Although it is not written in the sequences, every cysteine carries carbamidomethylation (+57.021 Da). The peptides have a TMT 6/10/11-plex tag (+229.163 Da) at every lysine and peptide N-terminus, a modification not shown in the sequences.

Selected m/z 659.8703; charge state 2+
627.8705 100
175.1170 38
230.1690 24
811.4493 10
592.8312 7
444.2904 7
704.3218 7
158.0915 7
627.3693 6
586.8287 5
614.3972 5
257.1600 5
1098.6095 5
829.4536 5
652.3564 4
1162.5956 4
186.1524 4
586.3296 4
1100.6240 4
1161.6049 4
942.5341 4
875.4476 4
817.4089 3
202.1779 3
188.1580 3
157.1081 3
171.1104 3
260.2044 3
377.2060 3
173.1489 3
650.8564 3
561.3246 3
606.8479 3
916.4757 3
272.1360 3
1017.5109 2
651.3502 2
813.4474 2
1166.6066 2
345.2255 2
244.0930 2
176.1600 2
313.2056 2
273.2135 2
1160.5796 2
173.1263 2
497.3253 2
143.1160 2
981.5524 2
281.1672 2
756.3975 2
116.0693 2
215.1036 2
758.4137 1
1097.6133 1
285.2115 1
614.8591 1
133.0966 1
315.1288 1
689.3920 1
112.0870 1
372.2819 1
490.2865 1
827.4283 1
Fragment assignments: y1 at 175.1170, y3 at 345.2255, y4 at 444.2904, y7 at 758.4137, y8 at 829.4536, y9 at 942.5341, b1 at 377.2060, b2 at 490.2865, b3 at 561.3246, b6 at 875.4476, y1-H2O at 157.1081, y1-NH3 at 158.0915, y2-NH3 at 257.1600, y8-H2O at 811.4493, b3-CH4SO at 497.3253, b8-CH4SO at 981.5524, prec-CH4SO++ at 627.8705, prec-H2O++ at 650.8564, prec-NH3++ at 651.3502, internal-AQD at 315.1288, immonium R-NH3 at 112.0870, intact tag at 230.1690
Top candidate: M[+15.9949]LAAQDVAVR
Posterior probability: 0.99
Next best: -
Elemental formula: C53[13C]4H100N15[15N]O17S
Error: -1.3 ppm
Share of listed intensity explained: 65%
Bond coverage: 6 of 9
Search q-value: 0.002
Protein: Ribosomal protein (HaLaN_06553, A0A699Z6L1)
Residues: 73-82
Observed mass: 1317.726 Da
Order not shown by the fragments: A4-D6, A8-V9

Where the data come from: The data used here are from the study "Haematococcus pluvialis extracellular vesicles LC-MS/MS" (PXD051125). Recorded for this sample: organism: Haematococcus pluvialis; material: extracellular vesicles from culture medium; treatment: high light (350 µmol/m2/s) and sodium acetate (45 mM) stress; extract: exosome protein extraction kit, tryptic peptides; method: TMT labelling, HPLC fractionation, LC-MS/MS. The digesting enzyme was trypsin.